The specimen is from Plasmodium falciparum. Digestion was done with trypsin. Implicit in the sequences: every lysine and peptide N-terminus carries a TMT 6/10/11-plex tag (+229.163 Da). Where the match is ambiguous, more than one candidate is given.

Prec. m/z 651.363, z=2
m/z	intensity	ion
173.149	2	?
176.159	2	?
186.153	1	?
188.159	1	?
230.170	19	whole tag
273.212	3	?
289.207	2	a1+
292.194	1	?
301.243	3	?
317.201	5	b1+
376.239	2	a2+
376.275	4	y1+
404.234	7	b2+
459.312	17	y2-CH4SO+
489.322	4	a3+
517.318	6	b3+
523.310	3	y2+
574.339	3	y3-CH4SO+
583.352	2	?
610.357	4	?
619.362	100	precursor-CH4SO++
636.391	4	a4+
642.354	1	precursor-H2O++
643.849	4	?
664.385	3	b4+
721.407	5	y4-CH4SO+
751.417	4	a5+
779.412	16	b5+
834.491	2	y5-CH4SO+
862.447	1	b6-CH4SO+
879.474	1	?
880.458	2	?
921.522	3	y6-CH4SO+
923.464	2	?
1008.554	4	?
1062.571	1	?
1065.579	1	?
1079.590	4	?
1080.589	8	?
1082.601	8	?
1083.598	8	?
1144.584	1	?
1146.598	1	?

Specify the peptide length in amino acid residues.
The peptide is 7 residues long.

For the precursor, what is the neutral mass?
1300.711 Da, obtained as 2 × (m/z − 1.00728).

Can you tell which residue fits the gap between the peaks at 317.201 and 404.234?
A residue mass of 87.032, that of serine (S), matches the observed gap of 87.033.

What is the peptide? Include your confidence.
SSIFDM[+15.9949]K - secure

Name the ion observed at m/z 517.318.
It is b3+ at m/z 517.318: the first 3 residues (SSI), charge 1+.

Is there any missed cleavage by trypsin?
Missed cleavages: none.